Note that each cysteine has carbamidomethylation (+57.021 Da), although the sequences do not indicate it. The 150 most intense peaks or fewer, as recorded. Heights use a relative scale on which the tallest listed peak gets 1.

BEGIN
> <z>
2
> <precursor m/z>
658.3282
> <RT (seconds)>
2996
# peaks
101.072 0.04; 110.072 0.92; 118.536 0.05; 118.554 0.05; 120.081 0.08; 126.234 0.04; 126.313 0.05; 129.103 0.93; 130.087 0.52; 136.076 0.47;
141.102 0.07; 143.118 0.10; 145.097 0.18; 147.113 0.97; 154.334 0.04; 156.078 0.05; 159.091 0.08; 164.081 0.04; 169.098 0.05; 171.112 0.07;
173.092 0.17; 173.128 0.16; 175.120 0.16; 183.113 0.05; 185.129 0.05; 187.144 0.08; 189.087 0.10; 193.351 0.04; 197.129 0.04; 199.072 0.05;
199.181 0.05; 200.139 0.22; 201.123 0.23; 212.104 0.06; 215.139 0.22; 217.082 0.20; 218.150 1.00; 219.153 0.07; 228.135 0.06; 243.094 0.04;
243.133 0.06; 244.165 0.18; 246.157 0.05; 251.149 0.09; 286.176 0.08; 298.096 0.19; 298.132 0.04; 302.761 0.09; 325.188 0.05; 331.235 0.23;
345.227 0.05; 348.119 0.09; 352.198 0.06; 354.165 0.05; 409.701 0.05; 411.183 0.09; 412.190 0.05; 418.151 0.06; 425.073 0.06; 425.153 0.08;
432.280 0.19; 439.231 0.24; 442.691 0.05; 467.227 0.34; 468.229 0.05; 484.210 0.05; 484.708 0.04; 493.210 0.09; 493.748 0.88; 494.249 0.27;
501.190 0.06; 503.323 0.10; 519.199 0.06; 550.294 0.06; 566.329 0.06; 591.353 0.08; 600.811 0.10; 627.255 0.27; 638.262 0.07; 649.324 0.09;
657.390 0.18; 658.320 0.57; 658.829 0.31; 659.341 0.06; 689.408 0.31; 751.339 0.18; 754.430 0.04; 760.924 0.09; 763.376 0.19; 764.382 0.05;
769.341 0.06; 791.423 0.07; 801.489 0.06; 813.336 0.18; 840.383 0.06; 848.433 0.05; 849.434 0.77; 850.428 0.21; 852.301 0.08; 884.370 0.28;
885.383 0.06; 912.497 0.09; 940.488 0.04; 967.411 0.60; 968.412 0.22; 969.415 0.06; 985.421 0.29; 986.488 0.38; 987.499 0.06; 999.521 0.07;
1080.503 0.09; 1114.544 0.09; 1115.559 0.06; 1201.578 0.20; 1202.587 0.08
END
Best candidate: N(+0.98)TLHCWATIAK
Match probability: 99%
Monoisotopic mass: 1314.6391 Da | Cleavages seen: 10 of 10 | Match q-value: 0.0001 | Protein match: ADP,ATP carrier protein (sesB, Q26365) | Location: 267-277 | Protein's organism: Drosophila melanogaster
Fragment matches: 110.072 H immonium, 129.103 y1-18, 130.087 y1-17, 145.097 int AT-28, 147.113 y1, 159.091 W immonium, 173.092 int AT, 185.129 int IA, 187.144 int TL-28, 189.087 a2, 197.129 int TL-18, 199.072 b2-18, 200.139 y2-18, 201.123 y2-17, 215.139 int TL, 217.082 b2, 218.150 y2, 219.153 y2 13C, 251.149 int LH, 286.176 int ATI, 298.096 int HC, 331.235 y3, 352.198 int TLH, 411.183 int LHC, 412.190 int LHC 13C, 432.280 y4, 439.231 a4, 442.691 b7^2, 467.227 b4, 468.229 b4 13C, 484.210 b8-18^2, 484.708 b8-18^2 13C, 493.210 b8^2, 493.748 y8^2, 494.249 y8^2 13C, 503.323 y5, 519.199 int CWAT, 550.294 y9^2, 600.811 y10^2, 627.255 b5, 649.324 prec-18^2, 689.408 y6, 813.336 b6, 849.434 y7, 884.370 b7, 967.411 b8-18, 968.412 b8-18 13C, 969.415 b8-18 13C2, 985.421 b8, 986.488 y8, 987.499 y8 13C, 1080.503 b9-18

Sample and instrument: Taxonomy: Drosophila melanogaster. Experimental condition: material: flight muscle. The protease here was trypsin. Fragmentation by HCD; spectra measured on Q Exactive HF.